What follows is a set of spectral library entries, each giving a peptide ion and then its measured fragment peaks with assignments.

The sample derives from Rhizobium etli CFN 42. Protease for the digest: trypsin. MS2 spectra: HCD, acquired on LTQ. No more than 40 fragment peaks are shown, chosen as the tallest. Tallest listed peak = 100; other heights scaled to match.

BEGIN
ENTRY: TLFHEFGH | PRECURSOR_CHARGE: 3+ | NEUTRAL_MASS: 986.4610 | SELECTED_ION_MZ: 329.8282
m/e,I(rel),Ion
110.072,100.0,imm(H)
115.087,6.4,
120.081,49.0,imm(F)
129.111,18.0,
133.086,12.4,
136.076,6.5,
143.118,7.3,
155.082,8.7,
156.077,66.9,y(1)+
158.093,16.6,
166.062,10.8,
169.134,9.9,
175.119,68.6,
178.266,14.4,
187.108,9.9,
187.145,61.9,a(2)+
195.088,7.7,y(2)-H2O+
212.119,8.1,
213.099,35.2,y(2)+
215.114,6.0,
215.139,6.3,b(2)+
231.113,6.9,
231.154,6.6,
233.166,12.8,
239.115,7.4,int(HE-CO)
257.140,12.6,int(FH-CO)
267.109,16.4,int(HE)
268.109,14.7,
285.135,29.4,int(FH)
290.635,6.3,
311.184,5.9,
312.168,21.1,
313.638,57.4,y(5)++
360.168,21.4,y(3)+
387.173,5.9,y(6)++
396.167,9.7,int(FHE-H2O)
414.178,10.5,int(FHE)
471.200,29.5,y(4)-H2O+
489.210,19.5,y(4)+
626.270,10.9,y(5)+
END
ID confidence: almost certain

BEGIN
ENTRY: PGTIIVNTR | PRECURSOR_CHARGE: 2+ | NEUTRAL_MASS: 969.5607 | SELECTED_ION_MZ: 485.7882
m/e,I(rel),Ion
127.087,7.5,a(2)+
129.111,23.9,
155.082,28.3,b(2)+
169.134,4.6,
175.119,12.7,y(1)+
178.268,6.2,
187.144,7.8,int(TI-CO)
197.129,6.3,int(TI-H2O)
215.140,7.0,int(TI)
238.119,13.9,b(3)-H2O+
252.110,6.6,
254.150,4.5,
256.130,35.2,b(3)+
276.167,4.3,y(2)+
323.208,12.1,
341.219,15.3,a(4)+
348.244,4.2,
351.204,13.6,b(4)-H2O+
369.178,4.4,
369.214,14.3,b(4)+
375.235,5.3,
390.210,12.8,y(3)+
399.746,4.9,y(7)-H2O++
428.257,8.8,y(8)-H2O++
476.784,18.8,prec-H2O++
489.279,50.3,y(4)+
503.294,4.1,
574.332,7.8,
602.363,100.0,y(5)+
608.316,5.5,
610.356,8.6,
689.360,4.1,
690.363,4.3,
715.447,41.3,y(6)+
728.369,5.3,
783.479,4.7,
816.495,39.0,y(7)+
855.507,9.4,y(8)-H2O+
870.509,8.3,
873.517,79.2,y(8)+
END
ID confidence: almost certain

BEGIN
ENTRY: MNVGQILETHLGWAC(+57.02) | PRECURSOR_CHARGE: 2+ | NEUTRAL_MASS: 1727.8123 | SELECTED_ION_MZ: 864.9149
m/e,I(rel),Ion
129.111,74.9,
136.076,14.0,
175.120,25.0,
178.259,21.8,
178.269,23.1,
179.049,18.5,y(1)+
183.150,16.3,
185.165,23.1,
187.072,17.2,
213.160,16.7,
246.091,65.5,b(2)+
250.086,16.1,y(2)+
326.172,23.5,
328.187,21.0,
345.160,16.0,b(3)+
360.196,29.7,
425.241,29.5,
524.310,19.4,
637.396,17.8,
677.375,36.9,
679.321,17.3,
780.368,18.3,
792.402,19.9,
844.377,14.1,y(7)+
938.438,31.3,
939.462,34.2,
965.531,21.2,
973.423,15.8,y(8)+
1026.502,86.9,
1037.507,18.4,
1078.615,15.3,
1086.506,37.1,y(9)+
1157.543,100.0,
1199.590,21.1,y(10)+
1230.658,13.3,
1247.644,16.2,
1330.668,27.1,
1343.745,33.0,
1384.674,26.0,y(12)+
1516.734,17.8,
END
ID confidence: almost certain

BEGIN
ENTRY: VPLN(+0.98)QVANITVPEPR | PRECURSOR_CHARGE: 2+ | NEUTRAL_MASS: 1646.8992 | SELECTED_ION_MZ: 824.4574
m/e,I(rel),Ion
129.111,23.6,
169.134,34.2,a(2)+
175.119,36.7,y(1)+
178.266,25.7,
183.150,26.2,int(PL-CO)
197.129,55.9,b(2)+
211.145,16.5,int(PL)
244.093,12.9,int(N(+0.98)Q)
255.146,8.5,y(2)-NH3+
272.172,81.3,y(2)+
310.213,16.0,b(3)+
326.172,27.3,int(PLN(+0.98))
343.162,9.4,int(N(+0.98)QV)
425.240,42.3,b(4)+
437.276,8.6,
454.230,30.6,int(PLN(+0.98)Q)
498.268,98.6,y(4)+
525.305,8.9,a(5)+
553.299,35.0,b(5)+
597.338,21.3,y(5)+
652.369,10.0,b(6)+
698.385,50.4,y(6)+
766.417,9.6,y(14)-NH3++
774.925,85.7,y(14)++
811.470,23.0,y(7)+
815.952,11.2,prec-NH3++
851.465,10.0,
925.513,43.1,y(8)+
996.550,99.0,y(9)+
1033.570,7.9,b(10)-H2O+
1051.583,11.0,b(10)+
1095.619,88.5,y(10)+
1150.656,8.3,b(11)+
1177.651,8.7,
1206.655,10.1,y(11)-NH3+
1223.677,75.1,y(11)+
1264.679,19.0,
1321.686,10.6,y(12)-NH3+
1338.706,100.0,y(12)+
1451.791,49.4,y(13)+
END
ID confidence: almost certain

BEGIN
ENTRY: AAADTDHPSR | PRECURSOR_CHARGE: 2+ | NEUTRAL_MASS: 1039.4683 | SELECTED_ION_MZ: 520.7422
m/e,I(rel),Ion
110.072,68.8,imm(H)
115.087,41.9,a(2)+
143.082,66.9,b(2)+
149.045,21.0,
157.134,22.2,
167.056,11.5,
169.097,19.1,
175.119,33.8,y(1)+
178.258,54.0,
178.268,100.0,
281.052,18.9,
282.052,19.4,
283.049,9.8,
299.062,44.4,
300.063,46.3,
301.060,9.1,
329.146,9.6,b(4)+
345.676,22.4,
356.673,18.8,y(6)++
359.204,99.5,y(3)+
414.187,29.3,y(7)++
416.037,21.9,
417.035,9.8,
419.173,19.2,
440.701,19.0,y(8)-H2O++
449.704,90.8,y(8)++
485.223,51.4,y(9)++
496.226,8.6,
496.263,77.7,y(4)+
506.259,19.2,
511.738,21.4,prec-H2O++
593.296,10.4,
611.294,25.4,y(5)+
672.325,22.3,
682.284,10.3,b(7)+
690.349,33.9,
708.312,29.7,
712.338,44.1,y(6)+
827.368,55.8,y(7)+
898.402,65.0,y(8)+
END
ID confidence: almost certain